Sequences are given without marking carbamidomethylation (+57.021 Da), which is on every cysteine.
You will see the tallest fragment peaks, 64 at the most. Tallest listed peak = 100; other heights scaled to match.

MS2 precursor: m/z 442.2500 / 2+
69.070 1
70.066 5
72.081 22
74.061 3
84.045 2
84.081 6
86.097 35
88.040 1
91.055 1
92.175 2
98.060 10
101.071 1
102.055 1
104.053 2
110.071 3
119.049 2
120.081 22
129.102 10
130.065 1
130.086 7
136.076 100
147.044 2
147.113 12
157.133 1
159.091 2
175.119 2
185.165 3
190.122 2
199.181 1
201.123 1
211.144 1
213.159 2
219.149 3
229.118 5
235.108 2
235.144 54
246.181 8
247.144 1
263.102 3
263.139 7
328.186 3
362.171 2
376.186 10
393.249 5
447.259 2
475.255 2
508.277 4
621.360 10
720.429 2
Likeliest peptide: YVIDFVK - 99%
Explained intensity: 88% | Cleavages seen: 6 of 6 | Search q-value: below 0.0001 | Taxon: Aliivibrio salmonicida | Measured neutral mass: 882.485 Da | Stretches of unproven order: none
Peaks accounted for: 136.08 = immonium Y | 235.14 = a2 | 86.10 = immonium L/I | 72.08 = immonium V | 120.08 = immonium F | 147.11 = y1 | 129.10 = y1-H2O | 621.36 = y5 | 376.19 = int. IDF | 246.18 = y2 | 263.14 = b2 | 130.09 = y1-NH3 | 84.08 = immonium K-NH3 | 393.25 = y3 | 229.12 = int. ID | 508.28 = y4 | 219.15 = int. FV-CO | 185.17 = int. VI-CO | 263.10 = int. DF | 328.19 = int. VID | 213.16 = int. VI | 720.43 = y6 | 235.11 = int. DF-CO | 475.26 = int. VIDF | 362.17 = int. DFV | 247.14 = int. FV | 201.12 = int. ID-CO | 88.04 = immonium D

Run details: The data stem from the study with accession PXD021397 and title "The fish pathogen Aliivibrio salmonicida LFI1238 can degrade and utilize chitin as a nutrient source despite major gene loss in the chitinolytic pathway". Species sampled: Aliivibrio salmonicida LFI1238. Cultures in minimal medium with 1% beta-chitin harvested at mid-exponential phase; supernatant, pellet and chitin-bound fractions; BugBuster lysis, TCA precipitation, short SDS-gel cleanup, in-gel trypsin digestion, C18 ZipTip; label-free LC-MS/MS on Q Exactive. The sample: strain: LFI1238; medium: minimal medium with 1% beta-chitin as sole carbon source; time: mid-exponential phase. Proteins were cut into peptides with trypsin. The peptide ions were fragmented by HCD; the mass spectrometer was Q Exactive.